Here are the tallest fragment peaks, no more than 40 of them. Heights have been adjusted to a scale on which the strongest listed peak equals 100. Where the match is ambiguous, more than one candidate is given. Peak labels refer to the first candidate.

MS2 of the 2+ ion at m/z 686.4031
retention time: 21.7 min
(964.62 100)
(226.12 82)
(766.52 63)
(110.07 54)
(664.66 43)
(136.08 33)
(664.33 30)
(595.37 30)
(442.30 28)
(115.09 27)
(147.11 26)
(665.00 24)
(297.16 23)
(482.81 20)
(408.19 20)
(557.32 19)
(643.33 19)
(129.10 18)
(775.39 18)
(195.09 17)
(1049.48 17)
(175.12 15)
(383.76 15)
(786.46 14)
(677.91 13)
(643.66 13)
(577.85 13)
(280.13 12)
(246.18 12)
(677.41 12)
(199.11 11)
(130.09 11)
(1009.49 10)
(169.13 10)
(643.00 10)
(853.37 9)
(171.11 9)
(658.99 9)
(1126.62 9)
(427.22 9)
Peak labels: 964.62 y9 | 766.52 y7 | 595.37 y11^2+ | 442.30 y4 | 147.11 y1 | 297.16 int. APQ | 482.81 y9^2+ | 408.19 b4 | 129.10 y1-H2O | 383.76 y7^2+ | 280.13 b3 | 246.18 y2 | 130.09 y1-NH3 | 1126.62 b11
Suggested sequence: (-17.03)-QAPQPTPVKPVVK
ID confidence: 99%
Modified residues: cyclisation to pyroglutamate on the N-terminus | Calculated monoisotopic mass: 1370.7922 Da | Precursor error: -0.4 ppm | Share of listed intensity explained: 42% | Observed mass: 1370.792 Da | Residues the ladder does not order: Q1-A2, P5-T6, P7-K9, P10-V11

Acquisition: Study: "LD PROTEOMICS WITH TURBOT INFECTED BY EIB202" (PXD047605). The sample originates from Scophthalmus maximus. Sample conditions: material: liver lipid droplets; time: 48 hours post-injection; treatment: PBS injection (control). Digestion protease: trypsin. Peptides were fragmented with HCD and the spectra were recorded on Q Exactive HF.